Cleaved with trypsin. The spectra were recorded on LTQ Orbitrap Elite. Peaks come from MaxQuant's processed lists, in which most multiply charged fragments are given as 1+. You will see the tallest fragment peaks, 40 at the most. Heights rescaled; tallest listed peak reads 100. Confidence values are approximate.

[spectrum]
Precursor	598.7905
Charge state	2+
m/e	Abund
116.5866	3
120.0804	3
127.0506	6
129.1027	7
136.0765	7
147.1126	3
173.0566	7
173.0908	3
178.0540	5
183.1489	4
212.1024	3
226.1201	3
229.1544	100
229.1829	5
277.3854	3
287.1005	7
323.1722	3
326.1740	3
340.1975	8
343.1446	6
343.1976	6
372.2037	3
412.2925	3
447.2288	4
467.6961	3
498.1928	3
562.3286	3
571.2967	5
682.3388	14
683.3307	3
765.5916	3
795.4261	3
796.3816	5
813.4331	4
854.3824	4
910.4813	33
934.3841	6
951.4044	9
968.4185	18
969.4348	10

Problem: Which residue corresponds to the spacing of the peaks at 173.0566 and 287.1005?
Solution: Difference 114.0439, in line with asparagine (N) (residue mass 114.0429).

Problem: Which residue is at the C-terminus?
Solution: Leucine or isoleucine (L/I)

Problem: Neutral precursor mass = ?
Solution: 1195.566 Da. Working: subtract the proton mass 1.00728 from the m/z, then multiply by 2.

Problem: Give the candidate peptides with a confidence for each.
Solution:
1. GDNPNKPMNPL, 99%

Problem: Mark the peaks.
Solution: 229.1544 is y2, 910.4813 is y8, 968.4185 is b9, 682.3388 is int(PNKPMN), 951.4044 is b9-NH3, 340.1975 is int(PNK), 287.1005 is b3, 173.0566 is b2, 343.1976 is y3, 343.1446 is int(PMN), 571.2967 is y5, 447.2288 is y8-NH3^2, 854.3824 is b8, 813.4331 is y7, 498.1928 is b5, 212.1024 is int(NP), 326.1740 is y3-NH3

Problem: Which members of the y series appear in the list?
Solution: y2, y3, y5, y7 and y8.

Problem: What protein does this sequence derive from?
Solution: Tricarboxylate transport protein, mitochondrial (SLC25A1, P53007), residues 211 to 221.

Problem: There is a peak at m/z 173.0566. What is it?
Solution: The ion observed at m/z 173.0566 is b2. It represents the first 2 residues (GD), charge 1+.

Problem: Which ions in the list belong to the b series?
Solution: b2, b3, b5, b8 and b9.